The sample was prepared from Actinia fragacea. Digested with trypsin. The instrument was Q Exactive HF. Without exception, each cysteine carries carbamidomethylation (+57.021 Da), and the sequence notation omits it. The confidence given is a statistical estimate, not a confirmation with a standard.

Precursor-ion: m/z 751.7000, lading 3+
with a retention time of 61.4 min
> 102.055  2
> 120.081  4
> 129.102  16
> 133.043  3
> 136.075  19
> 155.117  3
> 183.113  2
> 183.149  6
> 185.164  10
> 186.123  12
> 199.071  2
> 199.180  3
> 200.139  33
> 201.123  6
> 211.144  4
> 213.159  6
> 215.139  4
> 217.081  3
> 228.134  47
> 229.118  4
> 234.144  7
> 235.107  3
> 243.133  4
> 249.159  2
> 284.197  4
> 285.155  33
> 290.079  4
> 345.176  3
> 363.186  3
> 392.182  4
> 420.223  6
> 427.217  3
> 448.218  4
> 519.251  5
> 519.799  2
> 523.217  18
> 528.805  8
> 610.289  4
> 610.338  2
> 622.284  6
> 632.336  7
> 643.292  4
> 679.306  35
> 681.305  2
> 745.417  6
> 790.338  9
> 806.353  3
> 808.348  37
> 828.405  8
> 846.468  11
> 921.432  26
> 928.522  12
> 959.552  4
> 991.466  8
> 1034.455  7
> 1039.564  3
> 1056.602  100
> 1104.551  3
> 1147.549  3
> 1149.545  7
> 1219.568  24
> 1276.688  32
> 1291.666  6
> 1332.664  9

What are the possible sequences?
  GKPLSESEYLDIIEGVCESK 99%

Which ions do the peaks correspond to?
| m/z | ion |
|---|---|
| 234.144 | y_2 |
| 363.186 | y_3 |
| 523.217 | y_4 |
| 622.284 | y_5 |
| 679.306 | y_6 |
| 808.348 | y_7 |
| 921.432 | y_8 |
| 1149.545 | y_10 |
| 186.123 | b_2 |
| 828.405 | b_8 |
| 991.466 | b_9 |
| 1104.551 | b_10 |
| 610.289 | b_11 2+ |
| 1332.664 | b_12 |
| 129.102 | y_1-H2O |
| 345.176 | y_3-H2O |
| 790.338 | y_7-H2O |
| 392.182 | YLD internal |
| 427.217 | PLSE internal |
| 643.292 | PLSESE internal |
| 102.055 | imm E |
| 133.043 | imm C(cam) |
| 136.075 | imm Y |

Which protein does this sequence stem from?
Marginal zone B- and B1-cell-specific protein-like (LOC116292285, A0A6P8HKK5, Actinia tenebrosa), residues 76 to 95.

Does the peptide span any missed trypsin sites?
No.

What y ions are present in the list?
y2, y3, y4, y5, y6, y7, y8 and y10.